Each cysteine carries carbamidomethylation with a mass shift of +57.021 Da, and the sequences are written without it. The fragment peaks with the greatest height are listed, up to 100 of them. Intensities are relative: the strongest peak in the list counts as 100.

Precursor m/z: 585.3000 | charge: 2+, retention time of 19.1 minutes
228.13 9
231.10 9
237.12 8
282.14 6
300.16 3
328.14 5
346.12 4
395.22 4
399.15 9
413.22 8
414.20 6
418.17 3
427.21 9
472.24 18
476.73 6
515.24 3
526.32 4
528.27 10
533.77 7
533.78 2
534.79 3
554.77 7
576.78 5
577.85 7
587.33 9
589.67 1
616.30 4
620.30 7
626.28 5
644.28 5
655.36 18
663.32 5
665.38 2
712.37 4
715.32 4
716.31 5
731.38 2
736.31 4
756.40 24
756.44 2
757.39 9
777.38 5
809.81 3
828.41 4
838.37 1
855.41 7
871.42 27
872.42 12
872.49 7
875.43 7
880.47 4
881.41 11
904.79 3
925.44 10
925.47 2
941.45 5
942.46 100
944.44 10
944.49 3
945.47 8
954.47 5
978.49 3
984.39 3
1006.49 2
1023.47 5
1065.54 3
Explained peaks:
413.22	y3
526.32	y4
655.36	y5
756.40	y6
871.42	y7
942.46	y8
528.27	y9²⁺
228.13	b2
414.20	b4
515.24	b5
644.28	b6
395.22	y3-H2O
427.21	y7-H2O²⁺
925.44	y8-NH3
282.14	b3-NH3
626.28	b6-H2O
576.78	prec-NH3²⁺
231.10	int TE
346.12	int DTE
Top hit: NLADTEITHR
Conf.: 99%
Lower-ranked matches: none
Mods: none
Formula: C48H80N16O18
Theoretical neutral mass: 1168.5836 Da
Matched intensity: 52%
Cleavages seen: 7 of 9
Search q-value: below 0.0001
Source protein: Transmembrane protein (Fjoh_3949, A5FCV4)
Residues: 117-126
Organism: Flavobacterium johnsoniae
Observed mass: 1168.585 Da

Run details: Species sampled: Flavobacterium johnsoniae. Experimental condition: medium: CYE medium. The enzyme used for digestion was trypsin. Mass spectrometer: timsTOF Pro.